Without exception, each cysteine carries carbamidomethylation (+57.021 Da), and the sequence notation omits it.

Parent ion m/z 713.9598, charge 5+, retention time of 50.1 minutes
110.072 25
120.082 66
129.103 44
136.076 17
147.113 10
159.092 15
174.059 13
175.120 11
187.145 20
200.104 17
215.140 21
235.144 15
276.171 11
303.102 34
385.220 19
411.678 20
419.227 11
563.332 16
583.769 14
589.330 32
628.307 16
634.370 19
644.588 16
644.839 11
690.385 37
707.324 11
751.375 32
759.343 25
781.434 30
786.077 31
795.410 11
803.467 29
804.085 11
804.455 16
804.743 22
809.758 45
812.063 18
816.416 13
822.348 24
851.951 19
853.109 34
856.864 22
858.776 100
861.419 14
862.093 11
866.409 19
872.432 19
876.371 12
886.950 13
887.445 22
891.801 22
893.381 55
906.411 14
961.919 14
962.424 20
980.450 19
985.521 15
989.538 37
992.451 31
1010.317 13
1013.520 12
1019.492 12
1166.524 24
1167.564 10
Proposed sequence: FKDMNADAVFAFQLRNPVHNGHALLMQDTHK (fairly high)
Mods: none
Molecular formula: C158H241N47O44S2
Calculated monoisotopic mass: 3564.7507 Da
Intensity explained: 43%
Bond coverage: 14 of 30
Neutral mass: 3564.763 Da
Peak assignments:
147.11 y1
385.22 y3
628.31 y5
759.34 y6
872.43 y7
985.52 y8
751.38 y13 2+
786.08 y20 3+
809.76 y21 3+
858.78 y22 3+
891.80 y23 3+
276.17 b2
707.32 b6
822.35 b7
411.68 b7 2+
893.38 b8
992.45 b9
129.10 y1-H2O
110.07 Imm-H
120.08 Imm-F

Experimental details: Derived from Homo sapiens. Enzyme: trypsin. Fragmentation = HCD.